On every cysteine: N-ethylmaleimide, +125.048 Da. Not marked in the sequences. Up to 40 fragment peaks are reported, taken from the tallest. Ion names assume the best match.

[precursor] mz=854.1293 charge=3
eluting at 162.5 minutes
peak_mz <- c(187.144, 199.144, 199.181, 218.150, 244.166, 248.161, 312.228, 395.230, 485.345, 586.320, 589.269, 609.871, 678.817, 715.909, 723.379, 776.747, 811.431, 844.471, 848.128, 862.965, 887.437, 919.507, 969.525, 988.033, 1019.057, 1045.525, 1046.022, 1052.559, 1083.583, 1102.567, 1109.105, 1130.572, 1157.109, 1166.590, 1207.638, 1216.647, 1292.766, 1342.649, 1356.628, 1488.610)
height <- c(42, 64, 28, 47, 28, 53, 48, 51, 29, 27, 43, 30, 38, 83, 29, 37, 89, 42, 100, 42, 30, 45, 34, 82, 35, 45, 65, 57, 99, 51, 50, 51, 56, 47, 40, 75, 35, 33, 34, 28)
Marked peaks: 248.161: y2+, 395.230: y3+, 586.320: b5+, 609.871: b10++, 715.909: b12++, 723.379: b6+, 811.431: y21+++, 848.128: precursor-H2O+++, 862.965: y15++, 919.507: y16++, 969.525: b17++, 988.033: y17++, 1019.057: b18++, 1052.559: y18++, 1083.583: b19++, 1109.105: y19++, 1130.572: y10+, 1157.109: b20++, 1207.638: b21++, 1216.647: y21++, 1342.649: y12+
Call: KSQLEHILLRPDSYIGSVEFTK (secure, 99%)
Mods: none; Molecular formula: C116H186N30O35; Monoisotopic mass: 2559.3697 Da; Precursor mass error: -1.4 ppm; Explained intensity: 60%; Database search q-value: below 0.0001; Protein: DNA topoisomerase 2 (Top2, P15348); Precursor neutral mass: 2559.366 Da; Residues whose order the peaks leave open: S2-Q3, L8-R10, P11-D12, S13-S17

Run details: This one is from Drosophila melanogaster. Sample conditions: strain: S2R+; material: cells; genotype: control knockdown (lacZ dsRNA). The digestion used trypsin. The spectra come from Q Exactive Plus, and fragmentation was by HCD.